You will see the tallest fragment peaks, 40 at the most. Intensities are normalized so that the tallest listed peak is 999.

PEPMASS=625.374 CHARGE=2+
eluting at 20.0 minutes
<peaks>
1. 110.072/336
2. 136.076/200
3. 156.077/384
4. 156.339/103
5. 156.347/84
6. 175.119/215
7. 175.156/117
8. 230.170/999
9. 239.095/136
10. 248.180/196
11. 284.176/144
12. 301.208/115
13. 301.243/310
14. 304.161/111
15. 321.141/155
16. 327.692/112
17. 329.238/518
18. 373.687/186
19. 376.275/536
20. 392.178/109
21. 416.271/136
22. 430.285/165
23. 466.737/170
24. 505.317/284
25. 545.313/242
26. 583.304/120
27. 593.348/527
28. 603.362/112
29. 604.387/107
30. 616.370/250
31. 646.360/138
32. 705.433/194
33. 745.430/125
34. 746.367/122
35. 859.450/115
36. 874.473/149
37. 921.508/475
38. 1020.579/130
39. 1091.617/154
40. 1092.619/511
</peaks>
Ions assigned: 230.17 (cleaved tag) | 301.24 (a1) | 329.24 (b1) | 376.28 (y1) | 416.27 (b2) | 505.32 (y2) | 545.31 (b3) | 604.39 (y3) | 616.37 (p-H2O++) | 646.36 (b4) | 705.43 (y4) | 745.43 (b5) | 874.47 (b6) | 921.51 (y6)
Likeliest peptide: [TMT6plex]-VSETVEK[TMT6plex], probability 99%
Mods: a TMT 6/10/11-plex tag on the N-terminus and a TMT 6/10/11-plex tag on K7
Theoretical neutral mass: 1248.7331 Da
Explained intensity: 48%
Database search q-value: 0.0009
Species: Oceanidesulfovibrio marinus
Measured neutral mass: 1248.733 Da
Residues whose order the peaks leave open: none

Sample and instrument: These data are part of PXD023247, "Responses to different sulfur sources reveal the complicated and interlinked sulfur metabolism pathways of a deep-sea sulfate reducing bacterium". The sample was sourced from Oceanidesulfovibrio marinus. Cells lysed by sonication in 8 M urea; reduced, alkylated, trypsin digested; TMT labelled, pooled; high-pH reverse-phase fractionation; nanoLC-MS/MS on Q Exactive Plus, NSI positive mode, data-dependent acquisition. Conditions of this sample: run type: fraction series; strain: CS1; material: cells. Proteolysis was carried out with trypsin. These are HCD spectra acquired on Q Exactive Plus.